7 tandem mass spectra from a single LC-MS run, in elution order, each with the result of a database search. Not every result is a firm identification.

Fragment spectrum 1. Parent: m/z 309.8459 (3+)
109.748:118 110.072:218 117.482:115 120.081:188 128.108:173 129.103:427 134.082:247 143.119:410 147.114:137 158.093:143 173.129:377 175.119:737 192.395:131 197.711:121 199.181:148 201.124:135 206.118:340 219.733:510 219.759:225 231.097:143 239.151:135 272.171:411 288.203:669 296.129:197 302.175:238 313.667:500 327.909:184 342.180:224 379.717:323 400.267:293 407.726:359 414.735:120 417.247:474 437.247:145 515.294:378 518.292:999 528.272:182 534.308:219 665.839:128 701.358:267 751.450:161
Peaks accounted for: y1+ (175.119) | y2+ (272.171) | y3+ (400.267) | y4+ (515.294) | y5+ (701.358) | y6++ (407.726) | b4+ (528.272) | y1-NH3+ (158.093) | y5-H2O++ (342.180) | a2+ (199.181)
Interpretation: LIE(cam)DKPR
Probability: 75%
Alternative assignments: something else 25%

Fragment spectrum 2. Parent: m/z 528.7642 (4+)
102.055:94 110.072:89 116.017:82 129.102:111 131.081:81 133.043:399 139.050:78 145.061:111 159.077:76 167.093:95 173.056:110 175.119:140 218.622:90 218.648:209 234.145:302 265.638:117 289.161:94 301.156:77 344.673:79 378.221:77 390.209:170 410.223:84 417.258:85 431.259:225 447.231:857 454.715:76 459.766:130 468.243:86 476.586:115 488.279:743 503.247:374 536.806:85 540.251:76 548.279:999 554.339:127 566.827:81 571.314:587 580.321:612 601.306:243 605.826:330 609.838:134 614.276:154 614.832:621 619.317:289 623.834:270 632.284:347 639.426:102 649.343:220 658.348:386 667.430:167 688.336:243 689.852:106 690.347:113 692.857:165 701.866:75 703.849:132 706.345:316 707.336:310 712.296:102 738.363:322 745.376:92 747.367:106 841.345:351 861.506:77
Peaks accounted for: y1+ (175.119) | y2+ (289.161) | y3+ (390.209) | y4+ (447.231) | y5+ (548.279) | y6+ (619.317) | y7+ (706.345) | b5+ (554.339) | b6+ (667.430) | b7+ (861.506) | b7++ (431.259) | b8++ (459.766) | b9++ (488.279) | b10++ (536.806) | b11++ (580.321) | b12++ (623.834) | b13++ (703.849) | b14++ (747.367) | y5-H2O++ (265.638) | y6-H2O+ (601.306) | y6-H2O++ (301.156) | y7-H2O+ (688.336) | y7-H2O++ (344.673) | b11-H2O++ (571.314) | b12-H2O++ (614.832) | b14-H2O++ (738.363) | a6+ (639.426) | internal-SA-CO (131.081) | internal-SA (159.077) | immonium H (110.072) | immonium C(cam) (133.043)
Interpretation: RVLGQLH(cam)GGPSSC(cam)SATGTNR
Probability: 90%
Formula: C84H142N32O30S | Calculated monoisotopic mass: 2111.0290 Da | Matched intensity: 62% | Taxon: Achromobacter lyticus | Order not fixed by the main ion series: R1-Q5

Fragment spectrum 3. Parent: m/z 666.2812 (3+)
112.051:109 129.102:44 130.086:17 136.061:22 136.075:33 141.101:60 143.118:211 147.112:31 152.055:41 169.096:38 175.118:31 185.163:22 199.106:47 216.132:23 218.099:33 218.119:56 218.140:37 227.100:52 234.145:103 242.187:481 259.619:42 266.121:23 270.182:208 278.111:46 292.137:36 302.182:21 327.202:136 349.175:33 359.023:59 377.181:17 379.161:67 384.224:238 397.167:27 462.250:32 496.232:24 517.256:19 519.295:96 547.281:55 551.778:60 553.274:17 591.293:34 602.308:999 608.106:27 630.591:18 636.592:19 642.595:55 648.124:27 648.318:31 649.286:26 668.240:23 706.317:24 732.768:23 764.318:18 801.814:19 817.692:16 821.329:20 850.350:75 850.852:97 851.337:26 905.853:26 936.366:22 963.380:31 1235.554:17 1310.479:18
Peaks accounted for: y1+ (147.112) | y2+ (234.145) | y3+ (349.175) | y4+ (462.250) | y5+ (591.293) | y6+ (706.317) | y7+ (821.329) | y8+ (936.366) | y13++ (801.814) | y14++ (850.350) | y16++ (963.380) | y16+++ (642.595) | b2+ (169.096) | y1-H2O+ (129.102) | y1-NH3+ (130.086) | y2-H2O+ (216.132) | y15-H2O++ (905.853) | b4-H2O+ (377.181) | a2+ (141.101) | y14++ isotope (850.852)
Interpretation: APEPH(cam)VEEDDDDELDSK
Probability: 25%
Alternative assignments: APEPHVEE(cam)DDDDELDSK 5%; APEPHVE(cam)EDDDDELDSK 5%; something else 65%

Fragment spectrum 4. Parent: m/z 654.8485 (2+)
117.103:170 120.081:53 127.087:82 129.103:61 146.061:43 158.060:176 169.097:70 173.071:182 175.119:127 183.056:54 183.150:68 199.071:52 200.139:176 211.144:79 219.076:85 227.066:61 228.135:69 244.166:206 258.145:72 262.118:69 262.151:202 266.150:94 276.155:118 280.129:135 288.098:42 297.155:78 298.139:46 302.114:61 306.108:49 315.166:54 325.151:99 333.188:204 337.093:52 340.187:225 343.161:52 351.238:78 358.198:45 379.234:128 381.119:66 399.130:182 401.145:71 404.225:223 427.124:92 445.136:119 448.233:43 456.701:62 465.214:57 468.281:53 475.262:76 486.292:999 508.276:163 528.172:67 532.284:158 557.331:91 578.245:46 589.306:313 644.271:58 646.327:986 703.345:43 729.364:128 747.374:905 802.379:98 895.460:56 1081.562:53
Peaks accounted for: nothing assigned
Interpretation: no confident match

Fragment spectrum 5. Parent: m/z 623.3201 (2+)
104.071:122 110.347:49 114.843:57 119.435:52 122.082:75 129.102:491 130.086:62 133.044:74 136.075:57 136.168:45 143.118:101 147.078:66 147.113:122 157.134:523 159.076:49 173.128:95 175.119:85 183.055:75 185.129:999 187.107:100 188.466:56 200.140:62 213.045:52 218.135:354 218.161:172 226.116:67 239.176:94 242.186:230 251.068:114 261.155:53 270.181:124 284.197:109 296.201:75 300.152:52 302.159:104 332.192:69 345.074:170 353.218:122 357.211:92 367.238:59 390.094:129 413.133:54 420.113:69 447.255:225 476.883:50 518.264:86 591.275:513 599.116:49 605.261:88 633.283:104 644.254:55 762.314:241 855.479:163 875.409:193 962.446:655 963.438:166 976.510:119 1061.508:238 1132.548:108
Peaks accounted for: y1+ (147.113) | y2+ (261.155) | y3+ (332.192) | y5+ (633.283) | y7+ (875.409) | y8+ (962.446) | y9+ (1061.508) | y10+ (1132.548) | b2+ (185.129) | b3+ (284.197) | y1-H2O+ (129.102) | y1-NH3+ (130.086) | b4-H2O+ (353.218) | a2+ (157.134) | internal-VS (187.107)
Interpretation: IAVSIEDE(cam)ANK
Probability: 65%
Alternative assignments: IAVSIED(cam)EANK 10%; something else 25%

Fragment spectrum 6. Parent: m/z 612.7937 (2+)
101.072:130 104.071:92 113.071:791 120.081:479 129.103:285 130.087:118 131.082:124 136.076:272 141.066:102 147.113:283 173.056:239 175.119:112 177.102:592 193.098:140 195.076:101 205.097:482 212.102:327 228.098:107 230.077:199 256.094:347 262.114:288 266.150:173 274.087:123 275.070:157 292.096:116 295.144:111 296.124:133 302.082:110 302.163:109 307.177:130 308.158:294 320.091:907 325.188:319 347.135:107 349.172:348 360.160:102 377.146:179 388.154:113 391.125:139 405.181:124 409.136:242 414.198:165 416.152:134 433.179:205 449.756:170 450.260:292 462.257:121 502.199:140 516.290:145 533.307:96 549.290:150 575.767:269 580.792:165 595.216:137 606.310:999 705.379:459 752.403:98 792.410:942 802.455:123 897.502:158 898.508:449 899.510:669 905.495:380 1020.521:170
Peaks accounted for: y1+ (147.113) | y3+ (349.172) | y4+ (462.257) | y5+ (549.290) | y6+ (606.310) | y7+ (705.379) | y8+ (792.410) | y9+ (905.495) | y10+ (1020.521) | b2+ (320.091) | b3+ (433.179) | y1-H2O+ (129.103) | y1-NH3+ (130.087) | y6-NH3++ (295.144) | b2-CH4SO+ (256.094) | b2-H2O+ (302.082) | b4-H2O+ (502.199) | a2+ (292.096) | a3+ (405.181) | p-CH4SO++ (580.792)
Interpretation: (cam)-M(ox)DLSVGSLSDK
Probability: 85%
Alternative assignments: something else 15%
Formula: C49H85N13O21S | Calculated monoisotopic mass: 1223.5704 Da | Matched intensity: 40% | Taxon: Homo sapiens | Order not fixed by the main ion series: S9-D10

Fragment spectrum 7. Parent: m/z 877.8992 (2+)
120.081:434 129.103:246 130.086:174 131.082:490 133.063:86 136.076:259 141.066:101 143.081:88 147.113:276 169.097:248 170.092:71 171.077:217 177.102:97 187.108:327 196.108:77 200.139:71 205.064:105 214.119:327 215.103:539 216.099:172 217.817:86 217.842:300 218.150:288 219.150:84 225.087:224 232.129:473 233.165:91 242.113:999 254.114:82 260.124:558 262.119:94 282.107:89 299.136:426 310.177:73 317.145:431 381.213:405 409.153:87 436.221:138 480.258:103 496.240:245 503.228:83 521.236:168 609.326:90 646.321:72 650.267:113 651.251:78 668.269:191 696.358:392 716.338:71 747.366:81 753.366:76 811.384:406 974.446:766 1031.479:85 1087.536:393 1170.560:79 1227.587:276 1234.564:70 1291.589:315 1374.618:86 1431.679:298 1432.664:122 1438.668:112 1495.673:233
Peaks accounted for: y1+ (147.113) | y2+ (218.150) | y3+ (381.213) | y4+ (496.240) | y5+ (609.326) | y6+ (696.358) | y7+ (811.384) | y8+ (974.446) | y9+ (1087.536) | y10+ (1234.564) | y11+ (1291.589) | y12+ (1438.668) | y13+ (1495.673) | b2+ (260.124) | b3+ (317.145) | b5+ (521.236) | b6+ (668.269) | y1-H2O+ (129.103) | y1-NH3+ (130.086) | y2-H2O+ (200.139) | y10-CH4SO+ (1170.560) | y11-CH4SO+ (1227.587) | y13-CH4SO+ (1431.679) | b2-H2O+ (242.113) | b3-H2O+ (299.136) | b5-H2O+ (503.228) | b6-H2O+ (650.267) | a1+ (131.082) | a2+ (232.129) | internal-GM(ox) (205.064) | internal-GFG (262.119) | internal-GFGM(ox) (409.153) | immonium F (120.081) | immonium Y (136.076)
Interpretation: (cam)-TTGFGM(ox)IYDSLDYAK
Probability: 70%
Alternative assignments: something else 30%

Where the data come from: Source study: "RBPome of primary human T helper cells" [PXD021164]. Source organism: Homo sapiens. The study maps RNA-binding proteins (the RBPome) of primary T helper cells by UV crosslinking followed by oligo-dT RNA interactome capture and orthogonal organic phase separation. This human RNA interactome capture subset compares UV-crosslinked with non-crosslinked CD4+ T cell blasts cultured under TH0 conditions from separate donors, plus one induced regulatory T cell sample. Sample conditions: material: induced regulatory CD4+ T cells; treatment: UV crosslinking; extract: oligo-dT RNA interactome capture eluate, RNase treated. Protein digestion was performed with trypsin. Peptides were fragmented with HCD and the spectra were recorded on Q Exactive HF.